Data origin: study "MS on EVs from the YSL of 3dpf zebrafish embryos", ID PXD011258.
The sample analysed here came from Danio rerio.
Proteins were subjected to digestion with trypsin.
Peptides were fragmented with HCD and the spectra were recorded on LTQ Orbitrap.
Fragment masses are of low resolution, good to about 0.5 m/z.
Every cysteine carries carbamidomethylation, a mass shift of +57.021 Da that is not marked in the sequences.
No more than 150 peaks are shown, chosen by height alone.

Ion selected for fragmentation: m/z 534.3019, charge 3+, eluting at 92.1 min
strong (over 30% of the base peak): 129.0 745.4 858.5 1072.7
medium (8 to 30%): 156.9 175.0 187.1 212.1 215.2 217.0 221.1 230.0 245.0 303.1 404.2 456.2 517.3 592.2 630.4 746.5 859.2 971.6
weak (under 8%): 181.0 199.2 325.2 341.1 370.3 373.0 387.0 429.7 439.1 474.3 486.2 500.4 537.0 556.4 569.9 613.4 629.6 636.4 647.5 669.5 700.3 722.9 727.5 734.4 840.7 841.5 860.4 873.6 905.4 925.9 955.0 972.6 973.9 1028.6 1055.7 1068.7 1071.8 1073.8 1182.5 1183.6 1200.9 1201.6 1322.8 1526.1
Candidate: GVDEQTIIDILTKR 0.99
Molecular formula: C69H121N19O24
Monoisotopic mass: 1599.8832 Da
Precursor mass error: +0.4 ppm
Explained intensity: 67%
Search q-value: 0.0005
Protein match: Annexin (anxa2a, Q804G9)
Protein's organism: Danio rerio
Fragment ions: a2 at 129.0, b2 at 156.9, y1 at 175.0, y2 at 303.1, y3 at 404.2, y7^2+ at 429.7, y4-NH3 at 500.4, y4 at 517.3, y9^2+ at 537.0, y10-H2O^2+ or y10-NH3^2+ at 592.2, y5 at 630.4, y12^2+ at 722.9, y6-H2O at 727.5, y6 at 745.4, y6 iso1 at 746.5, y7 at 858.5, y8 at 971.6, y8 iso1 at 972.6, y9-NH3 at 1055.7, y9 at 1072.7, y9 iso1 at 1073.8, y10 at 1200.9